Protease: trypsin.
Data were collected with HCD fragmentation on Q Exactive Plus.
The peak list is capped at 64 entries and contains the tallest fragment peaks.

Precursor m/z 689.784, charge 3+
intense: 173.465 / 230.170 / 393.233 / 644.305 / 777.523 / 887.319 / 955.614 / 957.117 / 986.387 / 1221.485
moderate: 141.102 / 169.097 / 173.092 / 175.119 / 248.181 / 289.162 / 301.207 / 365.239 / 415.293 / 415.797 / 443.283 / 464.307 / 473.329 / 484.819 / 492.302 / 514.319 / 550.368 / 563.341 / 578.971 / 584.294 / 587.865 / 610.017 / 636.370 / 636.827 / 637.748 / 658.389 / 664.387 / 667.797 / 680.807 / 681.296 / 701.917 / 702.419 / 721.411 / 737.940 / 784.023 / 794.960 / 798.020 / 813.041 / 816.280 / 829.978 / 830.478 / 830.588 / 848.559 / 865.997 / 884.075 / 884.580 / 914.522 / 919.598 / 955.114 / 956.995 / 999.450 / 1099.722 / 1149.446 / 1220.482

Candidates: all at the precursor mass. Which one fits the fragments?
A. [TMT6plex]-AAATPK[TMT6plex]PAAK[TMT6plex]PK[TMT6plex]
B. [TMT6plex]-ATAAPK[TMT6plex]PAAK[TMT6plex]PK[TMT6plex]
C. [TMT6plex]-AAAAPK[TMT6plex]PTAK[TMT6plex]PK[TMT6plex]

Best fit: C
A count of matched b and y ions gives 9 for A, 6 for B and 14 for C.

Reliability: 0.99
Ions assigned:
| m/z | ion |
|---|---|
| 230.170 | intact tag |
| 301.207 | b1 |
| 415.797 | y3^2 |
| 443.283 | b3 |
| 473.329 | y2 |
| 484.819 | b6^2 |
| 514.319 | b4 |
| 550.368 | y6^2 |
| 777.523 | y8^2 |
| 798.020 | b10^2 |
| 813.041 | y9^2 |
| 830.588 | y3 |
| 848.559 | y10^2 |
| 884.075 | y11^2 |
| 884.580 | y11^2+i |
| 1099.722 | y6 |